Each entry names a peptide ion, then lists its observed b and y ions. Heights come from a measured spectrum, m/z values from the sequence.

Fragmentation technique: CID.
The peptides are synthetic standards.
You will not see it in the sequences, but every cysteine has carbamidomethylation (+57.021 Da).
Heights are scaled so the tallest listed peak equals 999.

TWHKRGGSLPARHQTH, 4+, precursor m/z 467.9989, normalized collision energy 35
1316.693 / 1 [y12]
1191.638 / 1 [b11]
1160.592 / 1 [y11]
1023.548 / 4 [b9]
910.464 / 1 [b8]
846.433 / 6 [y7]
806.932 / 8 [b14^2+]
791.427 / 1 [y14^2+]
766.411 / 1 [b6]
749.380 / 2 [y6]
742.903 / 7 [b13^2+]
722.898 / 13 [y13^2+]
709.389 / 6 [b5]
678.343 / 2 [y5]
674.373 / 9 [b12^2+]
658.850 / 4 [y12^2+]
596.323 / 7 [b11^2+]
589.980 / 90 [y15^3+]
580.800 / 24 [y11^2+]
571.973 / 279 [b15^3+]
560.804 / 18 [b10^2+]
553.288 / 8 [b4]
552.289 / 2 [y10^2+]
538.290 / 78 [b14^3+]
527.954 / 999 [y14^3+]
523.778 / 23 [y9^2+]
522.242 / 173 [y4]
512.278 / 28 [b9^2+]
495.604 / 25 [b13^3+]
482.268 / 156 [y13^3+]
480.262 / 3 [y8^2+]
449.918 / 33 [b12^3+]
439.569 / 67 [y12^3+]
425.193 / 34 [b3]
423.720 / 19 [y7^2+]
412.220 / 4 [b7^2+]
397.884 / 3 [b11^3+]
387.535 / 3 [y11^3+]
385.183 / 13 [y3]
383.709 / 2 [b6^2+]
375.194 / 1 [y6^2+]
368.528 / 19 [y10^3+]
355.198 / 16 [b5^2+]
349.521 / 1 [y9^3+]
341.854 / 1 [b9^3+]
339.675 / 1 [y5^2+]
304.160 / 1 [b8^3+]
288.134 / 68 [b2]
257.124 / 14 [y2]
256.142 / 1 [b6^3+]
250.465 / 1 [y6^3+]
213.100 / 1 [b3^2+]
193.095 / 1 [y3^2+]
185.101 / 1 [b4^3+]
156.077 / 70 [y1]

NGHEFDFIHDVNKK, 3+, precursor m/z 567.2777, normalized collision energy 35
1425.618 / 9 [b12]
1391.695 / 2 [y11]
1311.575 / 37 [b11]
1262.653 / 4 [y10]
1212.507 / 18 [b10]
1115.584 / 14 [y9]
1097.480 / 24 [b9]
1000.557 / 22 [y8]
960.421 / 318 [b8]
853.489 / 42 [y7]
847.337 / 308 [b7]
793.392 / 95 [y13^2+]
777.360 / 403 [b13^2+]
764.881 / 204 [y12^2+]
740.405 / 546 [y6]
713.313 / 316 [b12^2+]
700.269 / 492 [b6]
696.351 / 999 [y11^2+]
656.291 / 137 [b11^2+]
631.830 / 435 [y10^2+]
606.757 / 334 [b10^2+]
603.346 / 499 [y5]
585.242 / 106 [b5]
558.296 / 597 [y9^2+]
549.244 / 826 [b9^2+]
500.782 / 819 [y8^2+]
488.319 / 252 [y4]
480.714 / 60 [b8^2+]
438.173 / 165 [b4]
427.248 / 92 [y7^2+]
424.172 / 34 [b7^2+]
389.251 / 42 [y3]
370.706 / 464 [y6^2+]
309.131 / 104 [b3]
302.177 / 13 [y5^2+]
293.124 / 11 [b5^2+]
275.208 / 54 [y2]
195.129 / 44 [y3^2+]
172.072 / 6 [b2]

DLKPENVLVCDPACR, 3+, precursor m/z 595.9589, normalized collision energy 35
1451.720 / 1 [b13]
1332.604 / 1 [y11]
1283.630 / 19 [b11]
1168.603 / 11 [b10]
1008.572 / 182 [b9]
990.450 / 58 [y8]
909.504 / 364 [b8]
877.365 / 391 [y7]
796.420 / 394 [b7]
779.379 / 421 [y13^2+]
778.297 / 999 [y6]
726.364 / 37 [b13^2+]
715.332 / 58 [y12^2+]
697.352 / 119 [b6]
690.845 / 20 [b12^2+]
666.805 / 13 [y11^2+]
642.319 / 242 [b11^2+]
618.266 / 475 [y5]
602.284 / 6 [y10^2+]
584.805 / 425 [b10^2+]
583.309 / 58 [b5]
545.263 / 33 [y9^2+]
504.790 / 680 [b9^2+]
503.239 / 371 [y4]
495.728 / 231 [y8^2+]
455.256 / 313 [b8^2+]
454.266 / 28 [b4]
439.186 / 404 [y7^2+]
406.187 / 35 [y3]
398.714 / 161 [b7^2+]
389.652 / 285 [y6^2+]
357.213 / 132 [b3]
349.179 / 8 [b6^2+]
335.150 / 29 [y2]
309.637 / 49 [y5^2+]
292.158 / 17 [b5^2+]
252.123 / 61 [y4^2+]
229.118 / 26 [b2]
179.110 / 2 [b3^2+]
175.119 / 13 [y1]

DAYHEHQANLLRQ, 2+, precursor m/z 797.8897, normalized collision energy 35
1479.745 / 1 [y12]
1448.703 / 5 [b12]
1408.708 / 3 [y11]
1292.602 / 123 [b11]
1245.645 / 83 [y10]
1179.518 / 97 [b10]
1108.586 / 495 [y9]
1066.434 / 83 [b9]
979.543 / 902 [y8]
952.391 / 123 [b8]
881.354 / 199 [b7]
842.484 / 419 [y7]
753.295 / 196 [b6]
740.376 / 822 [y12^2+]
724.855 / 999 [b12^2+]
714.426 / 395 [y6]
704.858 / 332 [y11^2+]
646.805 / 26 [b11^2+]
643.389 / 180 [y5]
623.326 / 569 [y10^2+]
616.236 / 376 [b5]
590.263 / 48 [b10^2+]
554.797 / 21 [y9^2+]
533.720 / 32 [b9^2+]
529.346 / 102 [y4]
490.275 / 25 [y8^2+]
487.194 / 163 [b4]
476.699 / 3 [b8^2+]
441.180 / 7 [b7^2+]
416.262 / 78 [y3]
377.151 / 3 [b6^2+]
350.135 / 3 [b3]
303.178 / 74 [y2]

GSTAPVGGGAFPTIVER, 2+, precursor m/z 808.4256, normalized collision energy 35
1471.790 / 1 [y15]
1441.732 / 17 [b16]
1370.743 / 4 [y14]
1312.690 / 29 [b15]
1299.706 / 279 [y13]
1213.621 / 47 [b14]
1202.653 / 27 [y12]
1103.584 / 259 [y11]
1100.537 / 7 [b13]
1046.563 / 122 [y10]
999.489 / 6 [b12]
989.541 / 95 [y9]
932.520 / 65 [y8]
902.437 / 97 [b11]
861.483 / 177 [y7]
779.915 / 25 [y16^2+]
755.368 / 49 [b10]
736.399 / 40 [y15^2+]
714.414 / 274 [y6]
685.875 / 158 [y14^2+]
684.331 / 17 [b9]
650.356 / 999 [y13^2+]
627.310 / 20 [b8]
617.362 / 8 [y5]
601.830 / 4 [y12^2+]
570.288 / 25 [b7]
552.296 / 24 [y11^2+]
516.314 / 12 [y4]
513.267 / 31 [b6]
495.274 / 27 [y9^2+]
414.198 / 3 [b5]
403.230 / 53 [y3]
317.146 / 17 [b4]
304.162 / 23 [y2]

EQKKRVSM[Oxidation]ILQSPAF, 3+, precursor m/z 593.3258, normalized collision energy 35
1264.672 / 1 [y11]
1229.703 / 1 [b10]
1116.619 / 1 [b9]
1108.571 / 1 [y10]
1009.502 / 1 [y9]
1003.535 / 1 [b8]
922.470 / 1 [y8]
856.500 / 1 [b7]
806.946 / 999 [b14^2+]
775.435 / 23 [y7]
771.427 / 18 [b13^2+]
769.468 / 2 [b6]
760.935 / 5 [y13^2+]
722.901 / 231 [b12^2+]
696.887 / 4 [y12^2+]
679.385 / 150 [b11^2+]
670.399 / 23 [b5]
662.351 / 4 [y6]
615.355 / 30 [b10^2+]
558.813 / 10 [b9^2+]
549.267 / 20 [y5]
514.298 / 2 [b4]
421.208 / 40 [y4]
386.203 / 1 [b3]
385.238 / 1 [b6^2+]
334.176 / 104 [y3]
258.108 / 1 [b2]
237.123 / 8 [y2]
166.086 / 3 [y1]

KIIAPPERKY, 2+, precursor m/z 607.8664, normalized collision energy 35
1086.631 / 43 [y9]
1033.652 / 25 [b9]
973.547 / 176 [y8]
905.557 / 254 [b8]
860.462 / 181 [y7]
789.425 / 568 [y6]
749.456 / 23 [b7]
692.373 / 33 [y5]
620.413 / 1 [b6]
595.320 / 7 [y4]
543.819 / 121 [y9^2+]
523.360 / 10 [b5]
517.329 / 999 [b9^2+]
487.277 / 65 [y8^2+]
466.277 / 42 [y3]
453.282 / 204 [b8^2+]
430.735 / 48 [y7^2+]
426.307 / 201 [b4]
395.216 / 104 [y6^2+]
375.231 / 5 [b7^2+]
355.270 / 37 [b3]
310.176 / 158 [y2]
262.184 / 1 [b5^2+]
242.186 / 29 [b2]
182.081 / 24 [y1]

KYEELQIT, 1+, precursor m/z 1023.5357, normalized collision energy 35
904.477 / 999 [b7]
895.441 / 10 [y7]
791.393 / 224 [b6]
732.377 / 6 [y6]
663.335 / 181 [b5]
603.335 / 5 [y5]
550.251 / 45 [b4]
474.292 / 2 [y4]
421.208 / 27 [b3]
361.208 / 3 [y3]
292.166 / 5 [b2]

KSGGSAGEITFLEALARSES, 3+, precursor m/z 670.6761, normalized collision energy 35
1348.674 / 1 [b14]
1336.711 / 1 [y12]
1277.637 / 1 [b13]
1223.627 / 1 [y11]
1148.595 / 9 [b12]
1122.579 / 19 [y10]
1035.510 / 20 [b11]
975.511 / 9 [y9]
952.989 / 293 [b19^2+]
941.463 / 29 [y19^2+]
897.947 / 15 [y18^2+]
888.468 / 220 [b18^2+]
888.442 / 220 [b10]
869.436 / 346 [y17^2+]
862.427 / 23 [y8]
844.952 / 999 [b17^2+]
840.926 / 15 [y16^2+]
797.410 / 10 [y15^2+]
787.394 / 9 [b9]
766.901 / 175 [b16^2+]
761.891 / 10 [y14^2+]
733.384 / 39 [y7]
733.380 / 39 [y13^2+]
731.383 / 136 [b15^2+]
674.841 / 38 [b14^2+]
662.347 / 93 [y6]
639.322 / 47 [b13^2+]
612.317 / 13 [y11^2+]
574.801 / 30 [b12^2+]
561.793 / 72 [y10^2+]
549.263 / 93 [y5]
545.268 / 15 [b7]
518.259 / 23 [b11^2+]
488.259 / 11 [y9^2+]
488.246 / 11 [b6]
478.226 / 71 [y4]
417.209 / 4 [b5]
394.201 / 1 [b9^2+]
367.196 / 4 [y7^2+]
330.177 / 5 [b4]
322.124 / 48 [y3]
275.135 / 1 [y5^2+]
273.156 / 1 [b3]
273.138 / 1 [b7^2+]
239.616 / 1 [y4^2+]
235.092 / 12 [y2]
216.134 / 1 [b2]
209.108 / 2 [b5^2+]